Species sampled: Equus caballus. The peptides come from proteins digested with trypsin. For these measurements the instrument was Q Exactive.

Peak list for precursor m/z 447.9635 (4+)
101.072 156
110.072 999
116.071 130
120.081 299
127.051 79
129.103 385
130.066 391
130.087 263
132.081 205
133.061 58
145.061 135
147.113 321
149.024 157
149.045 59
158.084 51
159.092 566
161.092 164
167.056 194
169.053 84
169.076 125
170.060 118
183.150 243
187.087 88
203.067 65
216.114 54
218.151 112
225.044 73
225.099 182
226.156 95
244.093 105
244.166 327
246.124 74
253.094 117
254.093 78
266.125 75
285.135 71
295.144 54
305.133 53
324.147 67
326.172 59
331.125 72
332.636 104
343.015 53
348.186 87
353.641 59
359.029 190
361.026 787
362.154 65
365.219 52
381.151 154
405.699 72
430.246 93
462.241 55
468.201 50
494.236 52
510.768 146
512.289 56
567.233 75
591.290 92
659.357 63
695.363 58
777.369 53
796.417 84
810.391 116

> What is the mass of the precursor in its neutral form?
M = (m/z − 1.00728) × 4 = 1787.825 Da.

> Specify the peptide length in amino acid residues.
A total of 14 residues.

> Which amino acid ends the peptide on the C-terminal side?
K = lysine.

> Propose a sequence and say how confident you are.
DGWHSWPIDHQWPK
Estimated confidence: confident, 99%

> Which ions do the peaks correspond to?
imm(Q): 101.07
imm(H): 110.07
y1-H2O: 129.10
y1-NH3: 130.09
a2: 145.06
y1: 147.11
imm(W): 159.09
y2-H2O: 226.16
y2: 244.17
int PID: 326.17
y5^2+: 348.19
int DHQ: 381.15
y6^2+: 405.70
y3: 430.25
y7^2+: 462.24
int GWHS: 468.20
int IDHQ: 494.24
y8^2+: 510.77
int DHQW: 567.23
int PIDHQ: 591.29
y5: 695.36
int PIDHQW: 777.37
y6: 810.39
Probable co-eluting peptide: TSDQIHFFFAK, 3+, precursor 447.56. Ions: y2 218.15, y3 365.22, y4 512.29, y5 659.36, y6 796.42